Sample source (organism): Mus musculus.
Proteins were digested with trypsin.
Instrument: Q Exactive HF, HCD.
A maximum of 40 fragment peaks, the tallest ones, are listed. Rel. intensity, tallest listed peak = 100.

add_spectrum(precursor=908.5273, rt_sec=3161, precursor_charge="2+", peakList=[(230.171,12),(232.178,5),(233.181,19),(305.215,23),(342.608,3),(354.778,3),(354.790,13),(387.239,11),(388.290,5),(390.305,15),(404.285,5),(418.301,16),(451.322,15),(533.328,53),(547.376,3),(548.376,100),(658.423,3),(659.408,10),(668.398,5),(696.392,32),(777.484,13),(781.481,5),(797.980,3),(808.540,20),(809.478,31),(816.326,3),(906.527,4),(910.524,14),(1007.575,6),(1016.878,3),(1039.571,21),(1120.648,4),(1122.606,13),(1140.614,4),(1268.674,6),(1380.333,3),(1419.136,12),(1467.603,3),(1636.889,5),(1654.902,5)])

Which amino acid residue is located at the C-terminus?
The residue is lysine (K).

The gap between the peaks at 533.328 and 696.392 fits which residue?
The gap amounts to 163.064; the matching residue is tyrosine (Y) at residue mass 163.063.

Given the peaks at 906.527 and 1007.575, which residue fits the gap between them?
The gap is 101.048, which matches threonine (T), residue mass 101.048.

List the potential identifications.
(+304.21)-LDYLTETQPK(+304.21)
Match probability: 99%

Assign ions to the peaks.
intact tag	305.215
a1	390.305
b1	418.301
y1	451.322
b2	533.328
y2	548.376
y3-H2O	658.423
y3-NH3	659.408
a3	668.398
b3	696.392
y4	777.484
a4	781.481
b4	809.478
y5	906.527
b5	910.524
y6	1007.575
b6	1039.571
b7-H2O	1122.606
b7	1140.614
b8	1268.674